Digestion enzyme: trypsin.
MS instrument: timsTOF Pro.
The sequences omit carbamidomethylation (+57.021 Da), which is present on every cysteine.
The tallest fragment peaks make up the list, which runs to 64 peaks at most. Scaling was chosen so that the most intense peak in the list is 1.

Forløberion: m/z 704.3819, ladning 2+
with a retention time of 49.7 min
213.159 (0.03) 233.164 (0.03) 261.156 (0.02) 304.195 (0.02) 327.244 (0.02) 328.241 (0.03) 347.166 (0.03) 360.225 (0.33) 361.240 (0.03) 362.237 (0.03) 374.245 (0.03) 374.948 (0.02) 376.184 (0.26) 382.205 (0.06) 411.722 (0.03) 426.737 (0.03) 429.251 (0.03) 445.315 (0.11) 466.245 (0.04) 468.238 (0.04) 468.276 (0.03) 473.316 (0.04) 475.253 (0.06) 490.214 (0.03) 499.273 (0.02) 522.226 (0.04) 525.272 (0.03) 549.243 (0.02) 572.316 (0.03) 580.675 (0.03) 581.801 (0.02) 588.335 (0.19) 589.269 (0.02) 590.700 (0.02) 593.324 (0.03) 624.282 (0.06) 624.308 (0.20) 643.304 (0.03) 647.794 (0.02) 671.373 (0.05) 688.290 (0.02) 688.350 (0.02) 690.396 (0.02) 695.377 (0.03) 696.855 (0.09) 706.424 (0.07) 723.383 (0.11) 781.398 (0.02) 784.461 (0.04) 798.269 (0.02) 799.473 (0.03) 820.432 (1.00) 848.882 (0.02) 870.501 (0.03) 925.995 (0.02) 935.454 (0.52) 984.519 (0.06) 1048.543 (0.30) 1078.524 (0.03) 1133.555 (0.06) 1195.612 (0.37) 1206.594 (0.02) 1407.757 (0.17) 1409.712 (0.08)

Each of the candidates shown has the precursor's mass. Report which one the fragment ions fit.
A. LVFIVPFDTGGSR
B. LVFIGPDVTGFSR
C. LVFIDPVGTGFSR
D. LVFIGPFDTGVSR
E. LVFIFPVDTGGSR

Choice C (LVFIDPVGTGFSR). The b and y ion matches total 7 for A, 9 for B, 13 for C, 8 for D and 7 for E.

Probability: 99%
Peak labels:
b2	213.159
b3	360.225
int FID	376.184
a4	445.315
y4	466.245
y9++	468.238
b4	473.316
int VFID	475.253
b5	588.335
y6	624.308
prec-H2O++	695.377
y7	723.383
b7	784.461
y8	820.432
y9	935.454
y10	1048.543
y11	1195.612
prec	1407.757